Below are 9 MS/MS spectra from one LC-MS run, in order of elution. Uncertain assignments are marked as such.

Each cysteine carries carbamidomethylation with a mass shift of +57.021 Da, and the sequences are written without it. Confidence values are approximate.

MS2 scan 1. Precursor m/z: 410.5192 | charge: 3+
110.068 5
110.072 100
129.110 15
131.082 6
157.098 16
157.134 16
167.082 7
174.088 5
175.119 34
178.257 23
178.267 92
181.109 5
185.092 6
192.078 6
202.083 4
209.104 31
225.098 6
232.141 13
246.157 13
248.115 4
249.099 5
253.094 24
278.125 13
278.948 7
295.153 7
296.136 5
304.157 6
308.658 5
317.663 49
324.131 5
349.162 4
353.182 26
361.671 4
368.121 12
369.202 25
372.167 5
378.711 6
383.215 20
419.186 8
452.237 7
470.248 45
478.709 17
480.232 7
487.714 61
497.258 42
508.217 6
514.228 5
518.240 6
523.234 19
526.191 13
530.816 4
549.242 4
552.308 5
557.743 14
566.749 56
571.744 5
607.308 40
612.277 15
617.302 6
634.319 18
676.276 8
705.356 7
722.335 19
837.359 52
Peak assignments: y1 = 175.12, y2 = 246.16, y3 = 383.22, y4 = 470.25, y5 = 607.31, y5²⁺ = 304.16, y6 = 722.34, y6²⁺ = 361.67, y7 = 837.36, y7²⁺ = 419.19, y8²⁺ = 487.71, y9²⁺ = 523.23, y10²⁺ = 566.75, b2 = 185.09, b5 = 508.22, y4-H2O = 452.24, y5-H2O²⁺ = 295.15, y8-H2O²⁺ = 478.71, y9-H2O²⁺ = 514.23, y10-H2O²⁺ = 557.74, b2-H2O = 167.08, a2 = 157.10, int AH-CO = 181.11, int AH = 209.10, int HS = 225.10, int HD = 253.09, int SAH-H2O = 278.13, int SAH = 296.14, int AHD = 324.13, int HDD = 368.12, imm. H = 110.07
Rank 1: PSAHDDHSHAR, firm, 99%

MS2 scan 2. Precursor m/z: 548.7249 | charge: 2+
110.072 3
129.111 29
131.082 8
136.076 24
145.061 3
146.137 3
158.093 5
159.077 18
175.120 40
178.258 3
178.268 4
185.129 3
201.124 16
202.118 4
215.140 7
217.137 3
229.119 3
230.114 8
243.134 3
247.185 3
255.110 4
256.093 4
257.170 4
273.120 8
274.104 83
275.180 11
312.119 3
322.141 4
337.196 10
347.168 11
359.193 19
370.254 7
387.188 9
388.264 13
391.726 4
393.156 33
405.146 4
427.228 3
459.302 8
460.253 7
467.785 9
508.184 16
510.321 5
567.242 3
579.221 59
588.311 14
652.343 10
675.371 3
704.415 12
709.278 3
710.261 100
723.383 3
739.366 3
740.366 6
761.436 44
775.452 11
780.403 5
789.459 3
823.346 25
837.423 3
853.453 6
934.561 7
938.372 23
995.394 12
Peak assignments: nothing assigned
Rank 1: no reliable match

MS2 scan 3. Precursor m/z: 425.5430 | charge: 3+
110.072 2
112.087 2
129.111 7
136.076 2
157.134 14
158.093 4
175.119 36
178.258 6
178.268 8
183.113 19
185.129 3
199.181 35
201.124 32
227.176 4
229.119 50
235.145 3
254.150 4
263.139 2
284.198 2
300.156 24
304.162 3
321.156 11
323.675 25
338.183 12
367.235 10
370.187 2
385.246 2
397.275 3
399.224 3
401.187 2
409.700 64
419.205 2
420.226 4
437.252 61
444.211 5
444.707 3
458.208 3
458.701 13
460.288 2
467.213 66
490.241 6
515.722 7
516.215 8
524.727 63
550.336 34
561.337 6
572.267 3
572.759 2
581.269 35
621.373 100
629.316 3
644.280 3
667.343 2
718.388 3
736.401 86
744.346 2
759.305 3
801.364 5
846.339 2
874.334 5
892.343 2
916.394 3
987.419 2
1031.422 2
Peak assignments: y1 = 175.12, y2 = 304.16, y3 = 490.24, y4²⁺ = 323.68, y6²⁺ = 409.70, y7²⁺ = 467.21, y8²⁺ = 524.73, y9²⁺ = 581.27, b2 = 227.18, y1-NH3 = 158.09, y4-NH3 = 629.32, y5-NH3 = 744.35, y6-NH3 = 801.36, y6-NH3²⁺ = 401.19, y7-NH3 = 916.39, y7-H2O²⁺ = 458.21, y7-NH3²⁺ = 458.70, y8-NH3 = 1031.42, y8-H2O²⁺ = 515.72, y8-NH3²⁺ = 516.22, y9-H2O²⁺ = 572.27, y9-NH3²⁺ = 572.76, a2 = 199.18, int LD-CO = 201.12, int LD = 229.12, imm. R-NH3 = 112.09
Rank 1: LLDN(deam)GDRWER, firm, 99%

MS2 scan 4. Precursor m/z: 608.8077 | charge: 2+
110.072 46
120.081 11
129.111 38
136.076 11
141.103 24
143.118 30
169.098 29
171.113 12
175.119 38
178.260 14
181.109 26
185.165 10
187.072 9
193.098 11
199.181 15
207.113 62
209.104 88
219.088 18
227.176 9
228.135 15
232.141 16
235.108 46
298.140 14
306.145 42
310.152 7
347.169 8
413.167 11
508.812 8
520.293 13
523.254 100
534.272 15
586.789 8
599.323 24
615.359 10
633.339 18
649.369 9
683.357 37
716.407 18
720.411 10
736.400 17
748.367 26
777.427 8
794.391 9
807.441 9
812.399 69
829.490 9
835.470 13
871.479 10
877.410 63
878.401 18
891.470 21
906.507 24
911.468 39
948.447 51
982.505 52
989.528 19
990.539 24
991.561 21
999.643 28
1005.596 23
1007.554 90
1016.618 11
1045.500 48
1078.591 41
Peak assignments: y1 = 175.12, y4 = 534.27, y5 = 633.34, y6 = 748.37, y7 = 877.41, y8 = 948.45, y9 = 1045.50, y9²⁺ = 523.25, b2 = 171.11, a2 = 143.12, int PAE = 298.14, int PAED = 413.17
Rank 1: AVPAEDVEVMR as its M+1 isotope, firm, 99%

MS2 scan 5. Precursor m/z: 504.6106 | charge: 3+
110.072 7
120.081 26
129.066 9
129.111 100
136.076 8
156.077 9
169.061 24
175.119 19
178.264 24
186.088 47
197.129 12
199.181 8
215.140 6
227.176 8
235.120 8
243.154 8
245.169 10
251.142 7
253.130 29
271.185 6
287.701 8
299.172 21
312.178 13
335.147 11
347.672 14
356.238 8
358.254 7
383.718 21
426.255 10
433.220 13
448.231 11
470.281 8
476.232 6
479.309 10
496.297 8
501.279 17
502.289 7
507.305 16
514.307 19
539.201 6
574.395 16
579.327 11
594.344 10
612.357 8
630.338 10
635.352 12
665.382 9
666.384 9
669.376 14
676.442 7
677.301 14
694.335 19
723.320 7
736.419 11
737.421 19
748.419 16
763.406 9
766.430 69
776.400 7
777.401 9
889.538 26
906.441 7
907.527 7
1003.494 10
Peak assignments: y1 = 175.12, y6 = 776.40, b5 = 507.31, y5-NH3 = 630.34, a5 = 479.31, y6 13C = 777.40
Rank 1: GRPPVPEELDMLR as its M+3 isotope, speculative, 35%

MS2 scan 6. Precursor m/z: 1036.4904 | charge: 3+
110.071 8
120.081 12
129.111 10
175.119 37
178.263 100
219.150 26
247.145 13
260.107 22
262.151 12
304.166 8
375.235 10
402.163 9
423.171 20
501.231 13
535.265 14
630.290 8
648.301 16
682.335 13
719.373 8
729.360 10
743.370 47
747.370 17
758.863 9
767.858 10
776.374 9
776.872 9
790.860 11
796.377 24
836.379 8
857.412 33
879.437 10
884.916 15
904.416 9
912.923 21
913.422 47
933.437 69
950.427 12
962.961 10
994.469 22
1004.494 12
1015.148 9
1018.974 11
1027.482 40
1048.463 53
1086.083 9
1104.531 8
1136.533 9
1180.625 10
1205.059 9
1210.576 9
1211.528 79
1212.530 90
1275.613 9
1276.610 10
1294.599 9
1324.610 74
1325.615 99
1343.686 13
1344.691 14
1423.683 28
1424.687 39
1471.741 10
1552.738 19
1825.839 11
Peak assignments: y1 = 175.12, y6 = 743.37, y7 = 857.41, y8 = 994.47, y13²⁺ = 790.86, b2 = 260.11, b3 = 423.17, b6 = 836.38, b7 = 950.43, b9 = 1210.58, y13-CH4SO²⁺ = 758.86, b10-NH3 = 1294.60, b17-NH3²⁺ = 1048.46, imm. H = 110.07, imm. F = 120.08
Rank 1: MQYYLHNFLTSQPDM(ox)NLHNPEVQDR as its M+1 isotope, fair, 75%; MQYYLHNFLTSQ(deam)PDM(ox)NLHNPEVQDR, speculative, 5%
Either deamidation, or the instrument picked a heavier isotope.

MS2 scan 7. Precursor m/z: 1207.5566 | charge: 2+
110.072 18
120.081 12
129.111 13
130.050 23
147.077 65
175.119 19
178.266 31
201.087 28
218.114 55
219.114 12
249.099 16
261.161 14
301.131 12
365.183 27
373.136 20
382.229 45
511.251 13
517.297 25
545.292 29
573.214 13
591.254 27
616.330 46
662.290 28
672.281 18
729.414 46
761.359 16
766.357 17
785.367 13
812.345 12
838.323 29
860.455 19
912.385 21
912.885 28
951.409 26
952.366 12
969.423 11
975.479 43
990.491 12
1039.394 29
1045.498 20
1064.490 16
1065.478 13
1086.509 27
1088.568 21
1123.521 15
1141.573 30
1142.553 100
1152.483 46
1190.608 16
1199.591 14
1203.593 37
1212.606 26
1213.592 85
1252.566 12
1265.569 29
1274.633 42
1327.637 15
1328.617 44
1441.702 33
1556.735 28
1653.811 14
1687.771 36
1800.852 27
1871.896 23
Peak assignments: y1 = 147.08, y2 = 218.11, y3 = 365.18, b2 = 201.09, b6 = 573.21, b7 = 672.28, b8 = 785.37, b17²⁺ = 912.39, y1-NH3 = 130.05, b10-NH3 = 969.42, b11-H2O = 1065.48, imm. H = 110.07, imm. F = 120.08, b17²⁺ 13C = 912.89
Rank 1: AEAGEDVLSNPHSEEEEILFAQ, good, 90%

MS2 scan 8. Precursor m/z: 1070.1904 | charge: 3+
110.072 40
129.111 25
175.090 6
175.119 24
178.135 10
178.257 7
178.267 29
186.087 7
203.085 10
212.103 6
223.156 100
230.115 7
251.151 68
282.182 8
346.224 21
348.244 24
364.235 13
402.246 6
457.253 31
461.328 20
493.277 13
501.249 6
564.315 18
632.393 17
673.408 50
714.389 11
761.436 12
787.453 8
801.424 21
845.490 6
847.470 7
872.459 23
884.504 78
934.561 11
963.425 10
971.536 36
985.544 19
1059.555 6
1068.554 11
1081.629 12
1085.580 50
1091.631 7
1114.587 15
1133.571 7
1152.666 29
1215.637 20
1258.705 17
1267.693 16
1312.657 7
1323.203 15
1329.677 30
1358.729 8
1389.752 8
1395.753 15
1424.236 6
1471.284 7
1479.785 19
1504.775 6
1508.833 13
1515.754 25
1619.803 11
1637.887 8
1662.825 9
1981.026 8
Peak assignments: y1 = 175.12, y4 = 457.25, y7 = 714.39, y8 = 801.42, y9 = 872.46, y10 = 985.54, y10²⁺ = 493.28, y11 = 1114.59, y12 = 1215.64, y13 = 1329.68, y14 = 1515.75, y15 = 1662.83, b9 = 1068.55, y13-NH3 = 1312.66
Rank 1: TVAFN(deam)SYKRIDSYFWNTELASSGLPQGR, good, 85%

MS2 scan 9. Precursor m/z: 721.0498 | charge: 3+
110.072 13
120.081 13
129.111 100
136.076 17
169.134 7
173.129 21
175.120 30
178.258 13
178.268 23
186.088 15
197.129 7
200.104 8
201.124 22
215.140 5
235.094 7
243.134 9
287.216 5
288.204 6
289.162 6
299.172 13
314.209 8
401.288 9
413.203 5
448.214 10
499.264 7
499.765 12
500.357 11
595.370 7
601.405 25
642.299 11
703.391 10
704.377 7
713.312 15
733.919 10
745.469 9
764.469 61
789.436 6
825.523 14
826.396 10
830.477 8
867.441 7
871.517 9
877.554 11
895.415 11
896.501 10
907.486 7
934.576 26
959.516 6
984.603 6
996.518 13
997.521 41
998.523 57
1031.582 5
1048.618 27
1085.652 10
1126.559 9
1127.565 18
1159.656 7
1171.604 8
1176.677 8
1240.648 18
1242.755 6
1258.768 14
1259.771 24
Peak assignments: y1 = 175.12, y2 = 288.20, y3 = 401.29, y4 = 500.36, y5 = 601.41, y6 = 764.47, y7 = 877.55, y8 = 934.58, y9 = 1048.62, y10 = 1176.68, b4 = 413.20, b7 = 713.31, b8 = 826.40, y9-NH3 = 1031.58, y10-NH3 = 1159.66, b9-H2O = 895.42, int TVL = 314.21, imm. Y = 136.08
Rank 1: TPDVADNLSAQNGLYTVLIR as its M+1 isotope, firm, 99%

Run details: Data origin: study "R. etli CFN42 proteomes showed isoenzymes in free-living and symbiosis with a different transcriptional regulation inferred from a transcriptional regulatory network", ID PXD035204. Sampled organism(s): Rhizobium etli CFN 42. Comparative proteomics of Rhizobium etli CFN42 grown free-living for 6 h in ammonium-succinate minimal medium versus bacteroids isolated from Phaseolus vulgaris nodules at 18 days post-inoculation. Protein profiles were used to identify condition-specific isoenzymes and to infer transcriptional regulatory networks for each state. Experimental condition: strain: CFN42; material: free-living cells; setting: free-living culture; time: 6 h growth; medium: minimal medium with ammonium chloride and succinate. Peptides were generated by digestion with trypsin. The instrument in this experiment was LTQ; ions were fragmented by HCD.